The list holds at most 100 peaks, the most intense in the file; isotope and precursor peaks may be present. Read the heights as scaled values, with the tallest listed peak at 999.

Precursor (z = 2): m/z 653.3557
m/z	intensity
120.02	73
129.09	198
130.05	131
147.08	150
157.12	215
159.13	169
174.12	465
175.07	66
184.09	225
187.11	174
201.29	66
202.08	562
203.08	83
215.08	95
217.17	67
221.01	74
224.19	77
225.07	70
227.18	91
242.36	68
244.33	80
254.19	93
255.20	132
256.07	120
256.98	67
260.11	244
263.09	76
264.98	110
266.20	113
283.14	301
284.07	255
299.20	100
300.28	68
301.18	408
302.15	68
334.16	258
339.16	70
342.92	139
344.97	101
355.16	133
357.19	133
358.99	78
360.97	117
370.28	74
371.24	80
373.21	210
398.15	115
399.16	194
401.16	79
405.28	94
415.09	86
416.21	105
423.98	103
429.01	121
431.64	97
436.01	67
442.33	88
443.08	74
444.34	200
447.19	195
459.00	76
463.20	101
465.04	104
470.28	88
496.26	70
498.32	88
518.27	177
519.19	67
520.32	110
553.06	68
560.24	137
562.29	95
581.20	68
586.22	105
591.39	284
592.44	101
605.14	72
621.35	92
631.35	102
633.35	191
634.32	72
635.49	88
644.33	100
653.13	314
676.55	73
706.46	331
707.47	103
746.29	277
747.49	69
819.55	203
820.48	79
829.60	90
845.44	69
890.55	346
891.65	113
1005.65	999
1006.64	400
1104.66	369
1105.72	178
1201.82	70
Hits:
  NSVDAIDFALIK, near certain, 99%
Elemental formula: C59H96N14O19; Precursor mass error: -0.6 ppm; Protein: cellulase (Ccel_0649, B8I7A6); Species: Ruminiclostridium cellulolyticum; Observed mass: 1304.697 Da; Peptide ends: one end was not made by the enzyme; Residues the ladder does not order: N1-S2
Fragment matches:
y(9): 1005.65
b(2): 202.08
a(2): 174.12
b(3): 301.18
y(9) iso1: 1006.64
y(10): 1104.66
y(8): 890.55
y(6): 706.46
b(3)-H2O: 283.14
y(5): 591.39
y(2): 260.11
b(2)-H2O: 184.09
y(3): 373.21
y(7): 819.55
y(4): 444.34
y(1)-H2O: 129.09
b(4)-NH3: 399.16
y(10) iso1: 1105.72
y(1): 147.08
b(4)-H2O: 398.15
y(8) iso1: 891.65
b(4): 416.21
y(6) iso1: 707.47
y(5) iso1: 592.44
parent-H2O++: 644.33
b(5)-NH3: 470.28
y(7) iso1: 820.48
imm(F): 120.02
b(8)-NH3: 845.44
y(10)++: 553.06

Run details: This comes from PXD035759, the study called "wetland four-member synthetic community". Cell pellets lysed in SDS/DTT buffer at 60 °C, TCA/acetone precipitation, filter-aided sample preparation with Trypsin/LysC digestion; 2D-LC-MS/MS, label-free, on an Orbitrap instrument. Conditions of this sample: organism: Ruminiclostridium cellulolyticum + Desulfovibrio vulgaris + Methanospirillum hungatei + Methanosaeta concilii; strain: H10 + Hildenborough + JF-1 + GP6; material: cells (quad-culture cell pellet); medium: modified VM medium with 10 g/L cellulose. The sample was digested using trypsin. Mass spectrometer LTQ Orbitrap Elite, fragmentation HCD. Fragments were measured at unit resolution, so match them within 0.5 m/z.